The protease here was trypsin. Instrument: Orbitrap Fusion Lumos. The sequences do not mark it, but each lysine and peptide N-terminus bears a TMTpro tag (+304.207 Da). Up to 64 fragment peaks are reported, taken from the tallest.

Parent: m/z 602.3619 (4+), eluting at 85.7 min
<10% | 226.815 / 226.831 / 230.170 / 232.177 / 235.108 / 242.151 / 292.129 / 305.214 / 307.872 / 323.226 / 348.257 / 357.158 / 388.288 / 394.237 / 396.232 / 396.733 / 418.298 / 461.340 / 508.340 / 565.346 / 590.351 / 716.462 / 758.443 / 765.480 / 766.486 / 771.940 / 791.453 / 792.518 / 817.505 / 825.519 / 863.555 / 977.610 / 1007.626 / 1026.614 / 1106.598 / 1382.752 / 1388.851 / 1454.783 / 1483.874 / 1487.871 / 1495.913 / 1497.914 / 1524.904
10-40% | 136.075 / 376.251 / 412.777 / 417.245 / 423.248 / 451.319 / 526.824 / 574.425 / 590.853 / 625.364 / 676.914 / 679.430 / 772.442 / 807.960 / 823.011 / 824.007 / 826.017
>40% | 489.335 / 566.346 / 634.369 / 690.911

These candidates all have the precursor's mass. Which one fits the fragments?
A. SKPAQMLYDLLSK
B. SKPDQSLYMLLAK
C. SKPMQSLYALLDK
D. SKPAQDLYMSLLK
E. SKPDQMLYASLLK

Choice C, SKPMQSLYALLDK. Matched b and y ions per candidate: 2 for A, 2 for B, 13 for C, 2 for D and 2 for E.

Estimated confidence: 0.99
Interpreted peaks: 136.075: Y immonium | 235.108: int(YA) | 305.214: cleaved tag | 357.158: int(PMQ) | 412.777: b2 2+ | 451.319: y1 | 526.824: b4 2+ | 566.346: y2 | 590.853: b5 2+ | 625.364: b6-H2O 2+ | 634.369: b6 2+ | 679.430: y3 | 690.911: b7 2+ | 772.442: b8 2+ | 792.518: y4 | 807.960: b9 2+ | 863.555: y5 | 1026.614: y6